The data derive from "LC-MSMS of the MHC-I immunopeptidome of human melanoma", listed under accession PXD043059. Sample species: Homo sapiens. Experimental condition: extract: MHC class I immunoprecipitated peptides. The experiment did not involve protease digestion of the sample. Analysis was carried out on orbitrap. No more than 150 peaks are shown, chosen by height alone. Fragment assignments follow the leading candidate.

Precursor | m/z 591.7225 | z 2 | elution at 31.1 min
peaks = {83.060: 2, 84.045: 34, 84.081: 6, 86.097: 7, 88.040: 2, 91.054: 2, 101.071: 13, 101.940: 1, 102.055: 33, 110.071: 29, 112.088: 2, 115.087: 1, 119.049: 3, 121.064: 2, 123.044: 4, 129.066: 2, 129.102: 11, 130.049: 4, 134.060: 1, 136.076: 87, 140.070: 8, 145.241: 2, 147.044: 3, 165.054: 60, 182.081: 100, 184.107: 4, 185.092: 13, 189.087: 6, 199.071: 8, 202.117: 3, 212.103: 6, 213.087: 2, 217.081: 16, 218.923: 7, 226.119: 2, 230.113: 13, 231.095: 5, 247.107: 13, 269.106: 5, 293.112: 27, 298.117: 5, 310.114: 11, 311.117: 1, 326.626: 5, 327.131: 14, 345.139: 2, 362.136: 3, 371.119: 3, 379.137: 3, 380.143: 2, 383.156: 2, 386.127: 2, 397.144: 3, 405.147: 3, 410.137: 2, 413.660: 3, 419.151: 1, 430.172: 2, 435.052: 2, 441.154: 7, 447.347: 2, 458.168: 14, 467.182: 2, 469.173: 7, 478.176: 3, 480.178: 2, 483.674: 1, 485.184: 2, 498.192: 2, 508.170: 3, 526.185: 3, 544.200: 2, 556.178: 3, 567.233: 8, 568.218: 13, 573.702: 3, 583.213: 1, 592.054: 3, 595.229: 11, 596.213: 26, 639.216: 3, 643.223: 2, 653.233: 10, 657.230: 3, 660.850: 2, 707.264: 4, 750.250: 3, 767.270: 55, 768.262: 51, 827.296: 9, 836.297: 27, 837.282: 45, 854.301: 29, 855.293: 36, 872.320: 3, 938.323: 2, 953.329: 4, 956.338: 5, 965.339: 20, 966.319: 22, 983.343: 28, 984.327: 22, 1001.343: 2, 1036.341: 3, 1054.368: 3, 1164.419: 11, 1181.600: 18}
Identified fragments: 182.081 [y1], 707.264 [y6], 953.329 [y8], 1054.368 [y9], 230.113 [b2], 345.139 [b3], 872.320 [b8], 293.112 [y2-H2O], 380.143 [y3-H2O], 212.103 [b2-H2O], 213.087 [b2-NH3], 327.131 [b3-H2O], 458.168 [b4-H2O], 595.229 [b5-H2O], 596.213 [b5-NH3], 298.117 [b5-H2O++], 653.233 [b6-NH3], 326.626 [b6-H2O++], 767.270 [b7-H2O], 768.262 [b7-NH3], 854.301 [b8-H2O], 855.293 [b8-NH3], 983.343 [b9-H2O], 984.327 [b9-NH3], 101.071 [a1], 202.117 [a2], 583.213 [p-NH3++], 189.087 [internal TD-CO], 199.071 [internal TD-H2O], 217.081 [internal TD], 269.106 [internal MH], 310.114 [internal HGD], 397.144 [internal HGDS], 441.154 [internal DMHG], 485.184 [internal TDMH], 84.045 [E-H2O immonium], 88.040 [D immonium], 102.055 [E immonium], 110.071 [H immonium], 136.076 [Y immonium], 311.117 [internal HGD isotope]
Proposed peptide: QTDMHGDSEY
Estimated probability: 99%
Chemical formula: C47H67N13O21S
Matched intensity: 63%
Taxon: Homo sapiens